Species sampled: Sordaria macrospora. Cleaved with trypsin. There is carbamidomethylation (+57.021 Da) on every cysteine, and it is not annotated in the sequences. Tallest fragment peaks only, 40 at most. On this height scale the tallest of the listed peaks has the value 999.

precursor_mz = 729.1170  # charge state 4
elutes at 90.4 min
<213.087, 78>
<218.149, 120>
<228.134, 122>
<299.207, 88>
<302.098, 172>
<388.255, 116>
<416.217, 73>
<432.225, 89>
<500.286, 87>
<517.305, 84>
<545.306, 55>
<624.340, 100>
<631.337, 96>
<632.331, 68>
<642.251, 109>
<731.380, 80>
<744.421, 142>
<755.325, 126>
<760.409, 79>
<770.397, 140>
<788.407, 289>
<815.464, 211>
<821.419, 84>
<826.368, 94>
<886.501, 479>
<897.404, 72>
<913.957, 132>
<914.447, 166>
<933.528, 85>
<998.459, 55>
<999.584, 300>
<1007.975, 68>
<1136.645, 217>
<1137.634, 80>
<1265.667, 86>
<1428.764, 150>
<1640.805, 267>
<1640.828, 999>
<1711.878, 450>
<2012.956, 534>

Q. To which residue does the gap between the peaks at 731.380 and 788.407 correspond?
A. The spacing comes out at 57.027. That corresponds to glycine (G), residue mass 57.021.

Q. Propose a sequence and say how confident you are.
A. LGGVFAWGLGEDAPDYEHLAALNEGLAK
ID confidence: very strong

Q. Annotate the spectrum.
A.
213.09,PD internal
218.15,y2
228.13,b3
302.10,GED internal
388.26,y4
500.29,y10²⁺
517.31,y5
545.31,b6
624.34,y12-H2O²⁺
631.34,y6
642.25,PDYEH internal
731.38,b7
744.42,y7
760.41,a8
770.40,b8-H2O
788.41,b8
815.46,y8
886.50,y9
913.96,y17²⁺
998.46,y19-NH3²⁺
999.58,y10
1136.65,y11
1265.67,y12
1428.76,y13
1640.83,y15
1711.88,y16
2012.96,y19

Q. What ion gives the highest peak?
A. That peak, m/z 1640.828, is y15: the last 15 residues (PDYEHLAALNEGLAK), charge 1+.

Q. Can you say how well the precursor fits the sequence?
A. The calculated value is m/z 729.1159, and the resulting error is +1.5 ppm.

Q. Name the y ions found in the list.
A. y2, y4, y5, y6, y7, y8, y9, y10, y11, y12, y13, y15, y16, y17 and y19.